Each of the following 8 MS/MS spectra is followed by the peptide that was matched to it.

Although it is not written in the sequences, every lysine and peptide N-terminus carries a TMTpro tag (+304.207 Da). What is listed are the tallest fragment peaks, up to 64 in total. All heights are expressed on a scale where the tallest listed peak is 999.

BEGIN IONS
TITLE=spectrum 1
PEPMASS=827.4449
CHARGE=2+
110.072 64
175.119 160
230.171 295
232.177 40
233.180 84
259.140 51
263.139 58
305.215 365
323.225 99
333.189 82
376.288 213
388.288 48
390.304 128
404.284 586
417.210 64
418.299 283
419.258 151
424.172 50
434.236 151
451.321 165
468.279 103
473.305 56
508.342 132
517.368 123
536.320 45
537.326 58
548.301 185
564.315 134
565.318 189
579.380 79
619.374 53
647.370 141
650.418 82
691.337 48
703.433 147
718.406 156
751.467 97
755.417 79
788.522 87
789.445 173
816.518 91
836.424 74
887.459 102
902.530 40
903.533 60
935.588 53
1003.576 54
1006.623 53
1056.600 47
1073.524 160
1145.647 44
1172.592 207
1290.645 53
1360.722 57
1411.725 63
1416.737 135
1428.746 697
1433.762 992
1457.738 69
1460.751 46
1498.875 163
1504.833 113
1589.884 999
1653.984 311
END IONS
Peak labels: 175.119 -> y1 +R; 333.189 -> y3 +GT; 434.236 -> y4 +T; 691.337 -> y6 +QE; 418.299 -> b1 +L; 517.368 -> b2 +V; 703.433 -> b4 +GE; 816.518 -> b5 +I; 259.140 -> y2-NH3; 417.210 -> y4-NH3; 887.459 -> y8-CH4SO; 1073.524 -> y10-CH4SO; 1172.592 -> y11-CH4SO; 1360.722 -> b10-H2O; 390.304 -> a1; 788.522 -> a5; 305.215 -> whole tag
ID: LVGEIM[Oxidation]QETGTR [0.90]
Calculated mass: 1652.8728 Da | Error: +1.5 ppm | Cleavages seen: 8 of 11 | From protein: Vigilin (HDLBP, Q00341) | Neutral mass: 1652.875 Da

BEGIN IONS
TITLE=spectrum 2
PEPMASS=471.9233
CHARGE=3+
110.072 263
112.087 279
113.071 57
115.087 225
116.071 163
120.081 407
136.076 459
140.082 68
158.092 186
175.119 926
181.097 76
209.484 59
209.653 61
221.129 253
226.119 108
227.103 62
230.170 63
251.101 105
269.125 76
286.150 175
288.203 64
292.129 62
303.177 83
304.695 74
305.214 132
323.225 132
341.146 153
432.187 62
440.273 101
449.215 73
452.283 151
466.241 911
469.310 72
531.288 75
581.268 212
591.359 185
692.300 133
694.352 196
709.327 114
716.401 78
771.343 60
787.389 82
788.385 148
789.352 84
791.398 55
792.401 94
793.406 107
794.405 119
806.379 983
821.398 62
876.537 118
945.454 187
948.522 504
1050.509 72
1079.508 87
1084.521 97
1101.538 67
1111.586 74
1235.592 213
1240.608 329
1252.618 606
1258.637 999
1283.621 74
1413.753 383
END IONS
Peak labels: 175.119 -> y1 +R; 303.177 -> y2 +Q; 466.241 -> y3 +Y; 581.268 -> y4 +D; 709.327 -> y5 +Q; 806.379 -> y6 +P; 452.283 -> b1 +F; 304.695 -> b2²⁺ +R; 948.522 -> b5 +PQD; 1111.586 -> b6 +Y; 158.092 -> y1-NH3; 286.150 -> y2-NH3; 449.215 -> y3-NH3; 692.300 -> y5-NH3; 789.352 -> y6-NH3; 945.454 -> y7-NH3; 591.359 -> b2-NH3; 1413.753 -> precursor; 226.119 -> internal-PQ; 292.129 -> internal-YQ; 341.146 -> internal-PQD; 112.087 -> immonium R-NH3; 120.081 -> immonium F; 136.076 -> immonium Y; 305.214 -> whole tag
ID: FRPQDYQR [0.99]
Calculated mass: 1412.7485 Da | Error: -0.3 ppm | Cleavages seen: 7 of 7 | From protein: Thiamine-triphosphatase (THTPA, Q9BU02) | Neutral mass: 1412.748 Da

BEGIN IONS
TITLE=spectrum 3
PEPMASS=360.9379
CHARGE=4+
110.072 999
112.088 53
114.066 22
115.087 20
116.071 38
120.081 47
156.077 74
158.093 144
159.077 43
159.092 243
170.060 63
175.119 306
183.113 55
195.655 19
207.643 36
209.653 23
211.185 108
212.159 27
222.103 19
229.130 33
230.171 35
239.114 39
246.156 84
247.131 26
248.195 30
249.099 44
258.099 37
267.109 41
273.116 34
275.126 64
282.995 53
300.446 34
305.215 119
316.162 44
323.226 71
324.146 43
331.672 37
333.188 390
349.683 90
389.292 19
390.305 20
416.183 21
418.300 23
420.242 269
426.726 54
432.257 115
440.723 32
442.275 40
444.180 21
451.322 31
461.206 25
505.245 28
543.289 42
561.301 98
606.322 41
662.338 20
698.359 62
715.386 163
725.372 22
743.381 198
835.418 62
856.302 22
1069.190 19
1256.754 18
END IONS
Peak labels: 175.119 -> y1 +R; 246.156 -> y2 +A; 333.188 -> y3 +S; 432.257 -> y4 +V; 561.301 -> y5 +E; 698.359 -> y6 +H; 349.683 -> y6²⁺; 835.418 -> y7 +H; 420.242 -> b1 +D; 606.322 -> b2 +W; 743.381 -> b3 +H; 440.723 -> b4²⁺ +H; 505.245 -> b5²⁺ +E; 158.093 -> y1-NH3; 229.130 -> y2-NH3; 316.162 -> y3-NH3; 543.289 -> y5-H2O; 725.372 -> b3-H2O; 715.386 -> a3; 159.077 -> internal-SA; 239.114 -> internal-HE-CO; 247.131 -> internal-HH-CO; 249.099 -> internal-HE-H2O; 267.109 -> internal-HE; 275.126 -> internal-HH; 324.146 -> internal-WH; 461.206 -> internal-WHH; 110.072 -> immonium H; 112.088 -> immonium R-NH3; 159.092 -> immonium W; 305.215 -> whole tag
ID: DWHHEVSAR [0.99]
Calculated mass: 1439.7231 Da | Error: -0.4 ppm | Cleavages seen: 8 of 8 | Neutral mass: 1439.722 Da

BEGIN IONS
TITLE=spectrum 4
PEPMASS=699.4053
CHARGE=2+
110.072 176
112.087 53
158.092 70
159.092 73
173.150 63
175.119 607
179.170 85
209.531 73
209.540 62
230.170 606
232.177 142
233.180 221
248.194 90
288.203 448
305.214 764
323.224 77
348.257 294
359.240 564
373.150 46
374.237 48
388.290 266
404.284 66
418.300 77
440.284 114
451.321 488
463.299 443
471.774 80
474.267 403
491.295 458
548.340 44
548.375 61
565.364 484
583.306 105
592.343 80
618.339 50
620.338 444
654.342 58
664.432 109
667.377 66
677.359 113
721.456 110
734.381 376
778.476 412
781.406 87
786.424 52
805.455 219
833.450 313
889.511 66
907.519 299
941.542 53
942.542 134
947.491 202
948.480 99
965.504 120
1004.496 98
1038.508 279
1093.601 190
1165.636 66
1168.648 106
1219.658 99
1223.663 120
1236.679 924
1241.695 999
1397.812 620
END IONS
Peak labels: 451.321 -> y1 +K; 565.364 -> y2 +N; 664.432 -> y3 +V; 721.456 -> y4 +G; 778.476 -> y5 +G; 907.519 -> y6 +E; 491.295 -> b1 +W; 620.338 -> b2 +E; 677.359 -> b3 +G; 734.381 -> b4 +G; 833.450 -> b5 +V; 947.491 -> b6 +N; 548.340 -> y2-NH3; 889.511 -> y6-H2O; 463.299 -> a1; 592.343 -> a2; 805.455 -> a5; 1397.812 -> precursor; 159.092 -> immonium W; 305.214 -> whole tag
ID: WEGGVNK [0.99]
Calculated mass: 1396.7960 Da | Error: +0.0 ppm | Cleavages seen: 6 of 6 | From protein: Phytanoyl-CoA dioxygenase, peroxisomal (PHYH, O14832) | Neutral mass: 1396.796 Da

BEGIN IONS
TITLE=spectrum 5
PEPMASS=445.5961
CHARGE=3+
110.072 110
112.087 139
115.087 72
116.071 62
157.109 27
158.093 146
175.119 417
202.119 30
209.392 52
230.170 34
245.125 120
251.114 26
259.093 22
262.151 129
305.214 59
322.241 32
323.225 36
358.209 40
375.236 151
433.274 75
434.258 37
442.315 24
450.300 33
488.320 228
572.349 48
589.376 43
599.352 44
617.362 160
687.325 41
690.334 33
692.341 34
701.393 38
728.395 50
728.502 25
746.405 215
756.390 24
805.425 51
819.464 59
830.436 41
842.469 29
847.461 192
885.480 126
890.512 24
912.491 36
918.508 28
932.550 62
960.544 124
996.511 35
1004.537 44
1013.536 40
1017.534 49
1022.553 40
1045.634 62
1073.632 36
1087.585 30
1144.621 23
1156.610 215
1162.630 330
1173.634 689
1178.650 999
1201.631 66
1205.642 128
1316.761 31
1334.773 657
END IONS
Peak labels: 175.119 -> y1 +R; 262.151 -> y2 +S; 375.236 -> y3 +L; 488.320 -> y4 +L; 617.362 -> y5 +E; 746.405 -> y6 +E; 433.274 -> b1 +Q; 589.376 -> b2 +R; 847.461 -> b4 +EE; 960.544 -> b5 +L; 1073.632 -> b6 +L; 157.109 -> y1-H2O; 158.093 -> y1-NH3; 245.125 -> y2-NH3; 358.209 -> y3-NH3; 599.352 -> y5-H2O; 728.395 -> y6-H2O; 885.480 -> y7-NH3; 572.349 -> b2-NH3; 701.393 -> b3-NH3; 830.436 -> b4-NH3; 819.464 -> a4; 932.550 -> a5; 1045.634 -> a6; 1334.773 -> precursor; 112.087 -> immonium R-NH3; 305.214 -> whole tag
ID: QREELLSR [0.99]
Calculated mass: 1333.7639 Da | Error: +2.0 ppm | Cleavages seen: 7 of 7 | From protein: Golgi SNAP receptor complex member 2 (GOSR2, O14653) | Neutral mass: 1333.766 Da

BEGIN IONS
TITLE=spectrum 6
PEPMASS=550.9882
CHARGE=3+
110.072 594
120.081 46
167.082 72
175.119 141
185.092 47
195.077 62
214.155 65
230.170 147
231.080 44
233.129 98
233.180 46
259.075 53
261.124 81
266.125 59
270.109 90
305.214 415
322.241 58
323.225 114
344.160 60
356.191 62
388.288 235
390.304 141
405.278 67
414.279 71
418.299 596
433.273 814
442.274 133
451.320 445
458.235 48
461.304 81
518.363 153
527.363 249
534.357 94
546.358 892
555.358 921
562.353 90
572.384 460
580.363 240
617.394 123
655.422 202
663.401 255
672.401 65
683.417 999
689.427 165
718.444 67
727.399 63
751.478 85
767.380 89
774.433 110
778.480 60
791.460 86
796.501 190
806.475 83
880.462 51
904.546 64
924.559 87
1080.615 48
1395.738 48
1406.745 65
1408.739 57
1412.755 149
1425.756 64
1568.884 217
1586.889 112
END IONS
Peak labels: 451.320 -> y1 +K; 580.363 -> y2 +E; 727.399 -> y3 +M[Oxidation]; 418.299 -> b1 +L; 555.358 -> b2 +H; 683.417 -> b3 +Q; 796.501 -> b4 +L; 924.559 -> b5 +Q; 562.353 -> y2-H2O; 663.401 -> y3-CH4SO; 791.460 -> y4-CH4SO; 904.546 -> y5-CH4SO; 390.304 -> a1; 527.363 -> a2; 655.422 -> a3; 266.125 -> internal-HQ; 110.072 -> immonium H; 305.214 -> whole tag
ID: LHQLQM[Oxidation]EK [0.99]
Calculated mass: 1649.9420 Da | Error: +0.5 ppm | Cleavages seen: 7 of 7 | From protein: Nesprin-2 (SYNE2, Q8WXH0) | Neutral mass: 1649.943 Da

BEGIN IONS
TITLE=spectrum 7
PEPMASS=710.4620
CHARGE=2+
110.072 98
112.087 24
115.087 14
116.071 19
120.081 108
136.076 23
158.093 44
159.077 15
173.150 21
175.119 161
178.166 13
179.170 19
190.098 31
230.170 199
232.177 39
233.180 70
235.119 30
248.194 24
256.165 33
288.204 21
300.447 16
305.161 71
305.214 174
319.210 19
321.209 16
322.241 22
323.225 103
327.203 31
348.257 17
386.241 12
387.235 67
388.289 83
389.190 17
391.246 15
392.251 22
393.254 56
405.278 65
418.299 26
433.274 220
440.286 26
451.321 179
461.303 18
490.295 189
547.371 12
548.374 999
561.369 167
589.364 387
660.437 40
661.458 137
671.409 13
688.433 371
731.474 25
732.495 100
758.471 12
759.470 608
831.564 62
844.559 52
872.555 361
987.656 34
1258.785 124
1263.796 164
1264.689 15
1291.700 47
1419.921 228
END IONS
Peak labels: 451.321 -> y1 +K; 548.374 -> y2 +P; 661.458 -> y3 +L; 732.495 -> y4 +A; 831.564 -> y5 +V; 987.656 -> y7 +GV; 433.274 -> b1 +Q; 490.295 -> b2 +G; 589.364 -> b3 +V; 688.433 -> b4 +V; 759.470 -> b5 +A; 872.555 -> b6 +L; 671.409 -> b4-NH3; 405.278 -> a1; 561.369 -> a3; 660.437 -> a4; 731.474 -> a5; 844.559 -> a6; 1419.921 -> precursor; 256.165 -> internal-GVV; 327.203 -> internal-GVVA; 305.214 -> whole tag
ID: QGVVALPK [0.99]
Calculated mass: 1418.9106 Da | Error: -0.8 ppm | Cleavages seen: 7 of 7 | From protein: Dymeclin (DYM, Q7RTS9) | Neutral mass: 1418.909 Da

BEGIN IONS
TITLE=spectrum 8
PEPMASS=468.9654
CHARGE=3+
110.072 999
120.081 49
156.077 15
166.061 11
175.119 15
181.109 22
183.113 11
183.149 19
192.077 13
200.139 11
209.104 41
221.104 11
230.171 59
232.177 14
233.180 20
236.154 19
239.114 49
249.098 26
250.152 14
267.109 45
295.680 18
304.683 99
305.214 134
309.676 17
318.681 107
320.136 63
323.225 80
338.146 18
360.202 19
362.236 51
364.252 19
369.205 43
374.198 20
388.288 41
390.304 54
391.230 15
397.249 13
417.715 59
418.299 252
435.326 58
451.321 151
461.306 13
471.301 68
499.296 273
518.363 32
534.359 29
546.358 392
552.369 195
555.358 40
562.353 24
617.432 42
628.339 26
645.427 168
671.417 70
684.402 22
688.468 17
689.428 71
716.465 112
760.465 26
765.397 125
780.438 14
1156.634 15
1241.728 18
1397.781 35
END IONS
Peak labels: 451.321 -> y1 +K; 552.369 -> y2 +T; 689.428 -> y3 +H; 760.465 -> y4 +A; 418.299 -> b1 +L; 546.358 -> b2 +Q; 645.427 -> b3 +V; 716.465 -> b4 +A; 534.359 -> y2-H2O; 671.417 -> y3-H2O; 390.304 -> a1; 518.363 -> a2; 617.432 -> a3; 688.468 -> a4; 181.109 -> internal-AH-CO; 209.104 -> internal-AH; 221.104 -> internal-HT-H2O; 239.114 -> internal-HT; 110.072 -> immonium H; 305.214 -> whole tag
ID: LQVAHTK [0.99]
Calculated mass: 1403.8746 Da | Error: -0.1 ppm | Cleavages seen: 6 of 6 | From protein: TBC1 domain family member 4 (TBC1D4, O60343) | Neutral mass: 1403.874 Da

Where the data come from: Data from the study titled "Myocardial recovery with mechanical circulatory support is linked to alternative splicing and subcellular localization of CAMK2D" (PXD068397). The analysed material came from Homo sapiens. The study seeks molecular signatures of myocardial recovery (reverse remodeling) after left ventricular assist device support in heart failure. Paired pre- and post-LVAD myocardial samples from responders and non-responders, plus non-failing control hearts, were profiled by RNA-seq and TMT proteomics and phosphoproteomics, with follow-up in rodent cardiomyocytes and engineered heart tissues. The digestion used trypsin. Source instrument: Q Exactive HF-X. Peaks come from MaxQuant's processed lists, in which most multiply charged fragments are given as 1+.